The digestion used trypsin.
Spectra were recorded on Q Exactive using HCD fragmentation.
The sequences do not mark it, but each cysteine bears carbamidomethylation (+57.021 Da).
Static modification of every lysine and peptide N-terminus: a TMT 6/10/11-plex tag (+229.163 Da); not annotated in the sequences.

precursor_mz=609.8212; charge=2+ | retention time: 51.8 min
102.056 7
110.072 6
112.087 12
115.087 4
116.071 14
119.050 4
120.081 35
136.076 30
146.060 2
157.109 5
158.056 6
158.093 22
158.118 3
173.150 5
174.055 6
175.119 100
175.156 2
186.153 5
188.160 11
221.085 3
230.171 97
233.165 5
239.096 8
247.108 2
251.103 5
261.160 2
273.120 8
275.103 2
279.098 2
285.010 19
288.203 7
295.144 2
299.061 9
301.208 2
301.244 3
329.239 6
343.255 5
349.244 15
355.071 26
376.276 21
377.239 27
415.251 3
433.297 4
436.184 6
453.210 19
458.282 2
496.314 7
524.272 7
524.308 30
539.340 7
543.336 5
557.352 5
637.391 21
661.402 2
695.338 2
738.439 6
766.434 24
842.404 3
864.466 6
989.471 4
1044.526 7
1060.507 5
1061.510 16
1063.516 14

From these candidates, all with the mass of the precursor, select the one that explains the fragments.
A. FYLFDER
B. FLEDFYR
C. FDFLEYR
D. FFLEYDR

Candidate D. Count of matched b and y ions: 4 for A, 4 for B, 4 for C and 9 for D.

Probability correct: 98%
Fragment matches: 102.06 imm. E | 112.09 imm. R-NH3 | 120.08 imm. F | 136.08 imm. Y | 157.11 y1-H2O | 158.09 y1-NH3 | 175.12 y1 | 230.17 cleaved tag | 233.17 internal-FL-CO | 251.10 internal-YD-CO | 261.16 internal-FL | 273.12 y2-NH3 | 279.10 internal-YD | 349.24 a1 | 377.24 b1 | 436.18 y3-NH3 | 453.21 y3 | 496.31 a2 | 524.31 b2 | 637.39 b3 | 695.34 y5 | 738.44 a4 | 766.43 b4 | 842.40 y6 | 1044.53 b6